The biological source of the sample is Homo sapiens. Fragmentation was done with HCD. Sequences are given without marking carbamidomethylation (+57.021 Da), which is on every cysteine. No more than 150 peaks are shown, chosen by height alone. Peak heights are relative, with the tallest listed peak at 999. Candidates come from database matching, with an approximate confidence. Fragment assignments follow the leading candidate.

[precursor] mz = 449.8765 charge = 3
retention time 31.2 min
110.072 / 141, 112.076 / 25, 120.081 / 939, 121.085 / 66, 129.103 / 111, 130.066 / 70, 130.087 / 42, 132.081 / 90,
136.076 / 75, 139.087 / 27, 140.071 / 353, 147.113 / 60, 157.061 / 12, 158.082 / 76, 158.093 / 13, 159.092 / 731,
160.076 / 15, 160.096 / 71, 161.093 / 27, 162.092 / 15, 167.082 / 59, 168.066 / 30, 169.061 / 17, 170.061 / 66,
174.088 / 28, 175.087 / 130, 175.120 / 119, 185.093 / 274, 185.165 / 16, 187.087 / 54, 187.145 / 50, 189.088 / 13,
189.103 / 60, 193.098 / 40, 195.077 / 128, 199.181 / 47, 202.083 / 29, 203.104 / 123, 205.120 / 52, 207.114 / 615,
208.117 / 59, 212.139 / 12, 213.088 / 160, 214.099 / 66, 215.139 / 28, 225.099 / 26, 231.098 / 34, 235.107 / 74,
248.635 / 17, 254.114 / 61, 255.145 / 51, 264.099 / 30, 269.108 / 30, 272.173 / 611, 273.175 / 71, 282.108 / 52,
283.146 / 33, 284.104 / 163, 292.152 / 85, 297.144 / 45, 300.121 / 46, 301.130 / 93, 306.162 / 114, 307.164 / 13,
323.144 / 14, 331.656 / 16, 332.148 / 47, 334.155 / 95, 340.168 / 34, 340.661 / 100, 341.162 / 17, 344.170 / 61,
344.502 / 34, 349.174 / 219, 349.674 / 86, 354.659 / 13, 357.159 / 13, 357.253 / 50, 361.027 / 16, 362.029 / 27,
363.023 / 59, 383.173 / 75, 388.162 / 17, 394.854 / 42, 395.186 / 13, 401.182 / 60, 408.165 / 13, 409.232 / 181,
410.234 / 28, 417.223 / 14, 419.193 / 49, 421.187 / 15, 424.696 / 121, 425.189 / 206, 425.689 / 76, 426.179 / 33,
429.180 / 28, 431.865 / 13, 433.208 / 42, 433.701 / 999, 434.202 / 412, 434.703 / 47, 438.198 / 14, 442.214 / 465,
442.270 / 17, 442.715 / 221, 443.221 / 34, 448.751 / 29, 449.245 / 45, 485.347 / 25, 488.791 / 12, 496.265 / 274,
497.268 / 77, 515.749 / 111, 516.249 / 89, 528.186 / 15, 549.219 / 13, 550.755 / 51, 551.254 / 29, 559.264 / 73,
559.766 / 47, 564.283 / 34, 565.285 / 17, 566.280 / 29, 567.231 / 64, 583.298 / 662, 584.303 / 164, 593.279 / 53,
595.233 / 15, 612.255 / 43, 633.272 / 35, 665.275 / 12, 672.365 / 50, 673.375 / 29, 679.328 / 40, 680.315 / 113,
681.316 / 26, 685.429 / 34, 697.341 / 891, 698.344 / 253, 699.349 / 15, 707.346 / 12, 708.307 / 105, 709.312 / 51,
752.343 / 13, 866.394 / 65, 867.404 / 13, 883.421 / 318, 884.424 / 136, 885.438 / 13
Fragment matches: y1 +R (175.120), y2 +P (272.173), y3 +H (409.232), y3^2 (205.120), y4 +S (496.265), y4^2 (248.635), y5 +S (583.298), y5^2 (292.152), y6 +N (697.341), y6^2 (349.174), y7 +W (883.421), y7^2 (442.214), y8^2 +F (515.749), y8^3 (344.170), y9^2 +S (559.264), b2 +ET (231.098), y1-NH3 (158.093), y2-NH3 (255.145), y5-H2O^2 (283.146), y6-H2O (679.328), y6-NH3 (680.315), y6-H2O^2 (340.168), y6-NH3^2 (340.661), y7-NH3 (866.394), y7-H2O^2 (433.208), y7-NH3^2 (433.701), y9-NH3^2 (550.755), b2-H2O (213.088), b3-H2O (300.121), b5-H2O (633.272), a2 (203.104), TS-CO internal (161.093), NS-CO internal (174.088), TS internal (189.088), NS internal (202.083), SF-CO internal (207.114), SH internal (225.099), SF internal (235.107), WN internal (301.130), FW-CO internal (306.162), FW internal (334.155), WNS internal (388.162), SFW internal (421.187), imm H (110.072), imm F (120.081), imm W (159.092), imm F M+1 (121.085), imm W M+1 (160.096), SF-CO internal M+1 (208.117), y2 M+1 (273.175), FW-CO internal M+1 (307.164), y6-NH3^2 M+1 (341.162), y8^3 M+1 (344.502), y6^2 M+1 (349.674), y3 M+1 (410.234), y7-NH3^2 M+1 (434.202), y7-NH3^2 M+2 (434.703), y7^2 M+1 (442.715), y7^2 M+2 (443.221), y4 M+1 (497.268), y8^2 M+1 (516.249), y9-NH3^2 M+1 (551.254), y9^2 M+1 (559.766), y5 M+1 (584.303), y6-NH3 M+1 (681.316), y6 M+1 (698.344), y6 M+2 (699.349), y7-NH3 M+1 (867.404), y7 M+1 (884.424)
Putative IDs:
- ETSFWNSSHPR	99%
Mods: none | Molecular formula: C59H82N18O19 | Calculated monoisotopic mass: 1346.6004 Da | Bond coverage: 9 of 10 | Source protein: Kelch domain-containing protein 2 (KLHDC2, Q9Y2U9) | Position in protein: 179-189 | Taxon: Homo sapiens | Precursor neutral mass: 1346.608 Da | Stretches of unproven order: E1-T2